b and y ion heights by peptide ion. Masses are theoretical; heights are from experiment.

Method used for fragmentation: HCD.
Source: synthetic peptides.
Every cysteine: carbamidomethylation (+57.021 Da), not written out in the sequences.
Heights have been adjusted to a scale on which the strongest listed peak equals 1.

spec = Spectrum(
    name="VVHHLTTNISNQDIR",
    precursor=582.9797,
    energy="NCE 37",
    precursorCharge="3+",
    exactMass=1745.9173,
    mz_values=np.array([175.119,199.144,237.135,288.203,336.203,344.200,403.230,451.746,473.262,531.289,586.346,645.331,687.394,732.363,788.441,845.448,902.484,959.490,1060.538]),
    intensity_values=np.array([0.230,0.070,0.030,0.970,0.230,0.030,0.080,0.110,0.220,0.140,0.210,0.400,0.060,1.000,0.020,0.140,0.250,0.090,0.030]),
    annotation=["y1","b2","b4 2+","y2","b3","b6 2+","y3","b8 2+","b4","y4","b5","y5","b6","y6","b7","y7","b8","y8","y9"]
)

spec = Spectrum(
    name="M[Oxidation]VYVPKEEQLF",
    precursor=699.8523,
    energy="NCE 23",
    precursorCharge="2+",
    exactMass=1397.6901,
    mz_values=np.array([166.086,247.111,279.170,410.174,509.243,560.771,617.313,890.462,989.530,992.476,1120.534,1152.594,1233.618]),
    intensity_values=np.array([0.350,0.470,0.260,0.470,0.400,0.320,0.620,1.000,0.230,0.070,0.620,0.560,0.080]),
    annotation=["y1","b2","y2","b3","b4","b9 2+","b10 2+","y7","y8","b8","b9","y9","b10"]
)

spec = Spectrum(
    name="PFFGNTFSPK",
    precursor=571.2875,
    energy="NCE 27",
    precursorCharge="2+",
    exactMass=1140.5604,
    mz_values=np.array([147.113,244.166,245.128,331.198,392.197,449.218,478.266,522.761,563.261,579.314,693.357,750.378,897.446,1044.515]),
    intensity_values=np.array([0.020,0.190,0.620,0.110,0.090,0.030,0.030,0.030,0.020,0.040,0.040,0.330,1.000,0.340]),
    annotation=["y1","y2","b2","y3","b3","b4","y4","y9 2+","b5","y5","y6","y7","y8","y9"]
)

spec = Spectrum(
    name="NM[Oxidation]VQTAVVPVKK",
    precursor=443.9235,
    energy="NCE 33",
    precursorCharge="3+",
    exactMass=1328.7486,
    mz_values=np.array([147.113,236.168,262.086,275.208,285.702,361.154,374.276,471.329,489.213,570.397,590.260,661.297,669.466,740.503,760.366,841.551]),
    intensity_values=np.array([0.100,0.210,0.240,0.340,0.040,0.140,0.070,1.000,0.100,0.210,0.110,0.100,0.130,0.050,0.040,0.040]),
    annotation=["y1","y4 2+","b2","y2","y5 2+","b3","y3","y4","b4","y5","b5","b6","y6","y7","b7","y8"]
)

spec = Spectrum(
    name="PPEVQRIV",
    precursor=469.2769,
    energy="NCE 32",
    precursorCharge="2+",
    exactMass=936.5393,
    mz_values=np.array([118.086,195.113,324.155,354.195,387.271,420.751,423.224,515.330,551.282,614.398,743.441,840.494]),
    intensity_values=np.array([0.020,0.030,0.030,0.050,0.040,0.590,0.020,0.150,0.010,0.410,0.450,1.000]),
    annotation=["y1","b2","b3","b6 2+","y3","y7 2+","b4","y4","b5","y5","y6","y7"]
)

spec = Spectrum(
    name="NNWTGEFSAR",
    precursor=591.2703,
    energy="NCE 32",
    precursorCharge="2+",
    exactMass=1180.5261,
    mz_values=np.array([175.119,229.093,246.156,333.188,415.172,480.257,516.220,609.299,666.321,767.368,953.448,1067.490]),
    intensity_values=np.array([0.070,0.470,0.040,0.080,0.170,0.210,0.020,0.080,0.770,1.000,0.500,0.010]),
    annotation=["y1","b2","y2","y3","b3","y4","b4","y5","y6","y7","y8","y9"]
)

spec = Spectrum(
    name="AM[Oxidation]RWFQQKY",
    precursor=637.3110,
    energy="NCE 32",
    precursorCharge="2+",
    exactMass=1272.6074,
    mz_values=np.array([182.081,219.080,281.134,310.176,354.668,375.181,418.697,438.235,482.727,546.774,561.260,566.293,708.329,836.387,899.441,964.446,1055.542]),
    intensity_values=np.array([0.277,0.046,0.031,0.892,0.092,0.277,0.169,0.123,0.062,0.062,0.323,0.031,0.738,1.000,0.077,0.892,0.062]),
    annotation=["y1","b2","b4 2+","y2","b5 2+","b3","b6 2+","y3","b7 2+","b8 2+","b4","y4","b5","b6","y6","b7","y7"]
)

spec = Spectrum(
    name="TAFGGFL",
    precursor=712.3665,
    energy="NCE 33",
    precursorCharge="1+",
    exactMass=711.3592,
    mz_values=np.array([132.102,173.092,279.170,320.160,336.192,377.182,393.213,434.203,540.282,581.272]),
    intensity_values=np.array([0.084,1.000,0.904,0.337,0.145,0.313,0.217,0.663,0.614,0.349]),
    annotation=["y1","b2","y2","b3","y3","b4","y4","b5","y5","b6"]
)

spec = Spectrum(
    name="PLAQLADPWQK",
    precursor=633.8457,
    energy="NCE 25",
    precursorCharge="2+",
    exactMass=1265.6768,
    mz_values=np.array([147.113,211.144,275.171,282.181,410.240,461.251,493.259,523.324,528.777,558.303,585.319,594.361,673.330,709.388,744.367,857.452,985.510,992.520,1056.547,1120.579,1169.631]),
    intensity_values=np.array([0.090,0.340,0.080,0.220,0.220,0.020,0.010,0.200,0.020,1.000,0.010,0.110,0.140,0.580,0.290,0.200,0.120,0.050,0.370,0.040,0.060]),
    annotation=["y1","b2","y2","b3","b4","y3","y8 2+","b5","y9 2+","y4","y10 2+","b6","y5","b7","y6","y7","y8","b9","y9","b10","y10"]
)

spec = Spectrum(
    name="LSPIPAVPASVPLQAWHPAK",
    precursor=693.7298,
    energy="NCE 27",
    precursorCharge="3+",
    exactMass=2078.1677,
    mz_values=np.array([201.123,298.176,315.203,355.193,411.260,419.222,452.262,524.290,638.341,678.419,701.385,709.378,750.920,786.438,834.965,837.437,891.507,940.033,950.521,1032.609,1047.573,1146.642,1233.674,1304.711,1401.764]),
    intensity_values=np.array([0.070,0.120,0.100,0.050,0.090,0.010,0.030,0.200,0.030,0.020,0.580,0.050,0.100,0.030,1.000,0.050,0.030,0.040,0.020,0.010,0.310,0.020,0.030,0.010,0.190]),
    annotation=["b2","b3","y3","y6 2+","b4","y7 2+","y4","y9 2+","y5","b7","y13 2+","y6","y14 2+","y15 2+","y16 2+","y7","y17 2+","y18 2+","y8","b11","y9","y10","y11","y12","y13"]
)

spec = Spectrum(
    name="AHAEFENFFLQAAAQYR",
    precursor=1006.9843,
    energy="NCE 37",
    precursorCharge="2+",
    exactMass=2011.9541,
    mz_values=np.array([175.119,209.103,280.140,338.182,409.183,466.241,537.278,556.251,608.315,679.352,685.294,799.337,807.411,920.495,946.405,1067.563,1093.474,1214.632,1328.675,1457.717,1604.786,1733.828,1804.865]),
    intensity_values=np.array([0.130,1.000,0.470,0.040,0.210,0.040,0.070,0.060,0.070,0.100,0.040,0.040,0.130,0.160,0.050,0.190,0.030,0.120,0.180,0.110,0.140,0.090,0.130]),
    annotation=["y1","b2","b3","y2","b4","y3","y4","b5","y5","y6","b6","b7","y7","y8","b8","y9","b9","y10","y11","y12","y13","y14","y15"]
)

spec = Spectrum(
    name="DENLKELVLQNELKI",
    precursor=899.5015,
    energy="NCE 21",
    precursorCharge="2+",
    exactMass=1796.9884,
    mz_values=np.array([245.077,260.197,359.120,373.281,472.204,502.324,600.299,616.366,663.903,713.365,720.445,729.341,744.425,769.907,777.467,833.954,841.988,857.509,941.494,956.578,1054.578,1069.662,1182.636,1198.704,1425.722]),
    intensity_values=np.array([0.070,0.620,0.430,0.370,0.430,0.090,0.080,0.410,0.100,0.400,0.140,0.340,0.480,0.220,0.530,0.720,1.000,0.900,0.950,0.320,0.400,0.270,0.290,0.450,0.160]),
    annotation=["b2","y2","b3","y3","b4","y4","b5","y5","y11 2+","b12 2+","y12 2+","b6","y6","b13 2+","y13 2+","b14 2+","y14 2+","y7","b8","y8","b9","y9","b10","y10","b12"]
)